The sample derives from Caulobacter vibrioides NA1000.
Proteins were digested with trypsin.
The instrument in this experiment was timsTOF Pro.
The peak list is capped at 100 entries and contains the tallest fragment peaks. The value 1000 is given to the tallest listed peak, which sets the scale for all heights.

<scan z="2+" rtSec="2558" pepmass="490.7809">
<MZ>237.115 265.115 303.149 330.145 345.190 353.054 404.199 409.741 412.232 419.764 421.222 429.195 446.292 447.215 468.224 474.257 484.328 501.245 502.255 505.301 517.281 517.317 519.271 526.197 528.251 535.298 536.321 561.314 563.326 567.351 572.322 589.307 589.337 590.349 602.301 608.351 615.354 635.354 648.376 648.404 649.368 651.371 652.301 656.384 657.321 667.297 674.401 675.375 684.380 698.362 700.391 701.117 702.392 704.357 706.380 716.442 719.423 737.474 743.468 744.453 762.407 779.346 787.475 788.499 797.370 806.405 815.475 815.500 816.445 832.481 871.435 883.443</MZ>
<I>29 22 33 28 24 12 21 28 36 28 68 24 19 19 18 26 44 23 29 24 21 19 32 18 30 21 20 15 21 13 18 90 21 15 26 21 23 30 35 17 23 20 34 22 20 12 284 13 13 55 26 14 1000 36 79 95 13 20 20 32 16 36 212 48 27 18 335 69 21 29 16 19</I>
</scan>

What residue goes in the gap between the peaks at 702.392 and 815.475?
For a gap of 113.083, the match is leucine or isoleucine (L/I), with residue mass 113.084.

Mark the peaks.
265.115: b2 | 421.222: b3 | 501.245: b4-NH3 | 561.314: a5 | 589.307: b5 | 674.401: a6 | 684.380: b6-H2O | 702.392: b6 | 716.442: y6 | 787.475: a7 | 815.475: b7

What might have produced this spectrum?
#1 TYRPALIF (95%)

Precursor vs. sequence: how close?
The calculated m/z comes out at 490.7818, for an error of -1.9 ppm.

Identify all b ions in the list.
b2, b3, b5, b6 and b7.

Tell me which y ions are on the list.
y6.

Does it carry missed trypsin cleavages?
It has none.